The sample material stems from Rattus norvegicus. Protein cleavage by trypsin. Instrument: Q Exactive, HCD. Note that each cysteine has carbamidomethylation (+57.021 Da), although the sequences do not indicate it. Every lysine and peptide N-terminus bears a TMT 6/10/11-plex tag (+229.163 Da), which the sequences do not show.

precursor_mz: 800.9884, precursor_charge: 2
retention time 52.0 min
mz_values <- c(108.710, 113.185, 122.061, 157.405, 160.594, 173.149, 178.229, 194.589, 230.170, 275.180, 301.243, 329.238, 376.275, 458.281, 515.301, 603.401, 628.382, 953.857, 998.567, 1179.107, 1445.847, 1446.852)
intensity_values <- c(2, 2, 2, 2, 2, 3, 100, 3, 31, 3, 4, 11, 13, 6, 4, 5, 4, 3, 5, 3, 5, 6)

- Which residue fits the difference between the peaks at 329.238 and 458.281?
  Measured gap 129.043 versus residue mass 129.043: a match to glutamate (E).

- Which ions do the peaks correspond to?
  230.170 is whole tag | 376.275 is y1 | 329.238 is b1 | 458.281 is b2 | 998.567 is b7 | 603.401 is y3 | 515.301 is b3 | 628.382 is b4 | 301.243 is a1

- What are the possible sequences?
  VEGILQEVQK
Conf.: 0.99
Other contenders: none found

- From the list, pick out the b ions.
  b1, b2, b3, b4 and b7.